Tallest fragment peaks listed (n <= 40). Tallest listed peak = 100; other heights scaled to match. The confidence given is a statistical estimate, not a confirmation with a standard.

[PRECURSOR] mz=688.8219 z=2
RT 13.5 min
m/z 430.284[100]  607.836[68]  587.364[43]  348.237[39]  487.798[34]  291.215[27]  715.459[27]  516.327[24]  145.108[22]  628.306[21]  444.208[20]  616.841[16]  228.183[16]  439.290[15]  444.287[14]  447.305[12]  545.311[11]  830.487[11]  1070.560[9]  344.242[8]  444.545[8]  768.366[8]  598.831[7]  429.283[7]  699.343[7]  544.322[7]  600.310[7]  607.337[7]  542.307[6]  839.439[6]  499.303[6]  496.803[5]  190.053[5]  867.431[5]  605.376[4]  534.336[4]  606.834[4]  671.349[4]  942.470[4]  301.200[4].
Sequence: [Acetyl]-M[Oxidation]DDK[iTRAQ4plex]AS[Phospho]VGK[iTRAQ4plex] (prob. 0.99)
Mods: acetylation on the N-terminus, oxidation on M1, an iTRAQ 4-plex tag on K4, phosphorylation on S6 and an iTRAQ 4-plex tag on K9
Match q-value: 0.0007
Source protein: Rab GTPase-activating protein 1 (RABGAP1, Q9Y3P9)
Position in protein: 1-9
Neutral mass: 1375.629 Da
Peak annotations:
mz,ion
145.108,whole tag
190.053,b1
291.215,y1
344.242,int(K[iTRAQ4plex]A)
348.237,y2
430.284,y3-NH3
447.305,y3
487.798,y7-H3PO4 2+
516.327,y4-H3PO4
545.311,y8-H3PO4 2+
587.364,y5-H3PO4
628.306,b4-CH4SO
699.343,b5-CH4SO

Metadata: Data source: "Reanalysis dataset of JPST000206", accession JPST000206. The material is from Homo sapiens. Conditions of this sample: strain: HCT116; material: cells; extract: IMAC phosphopeptide enrichment; itraq mix: metastatic clone (116, 117) and non-metastatic parent clone (114, 115). Peptides were generated by digestion with trypsin. Measured on LTQ Orbitrap Velos.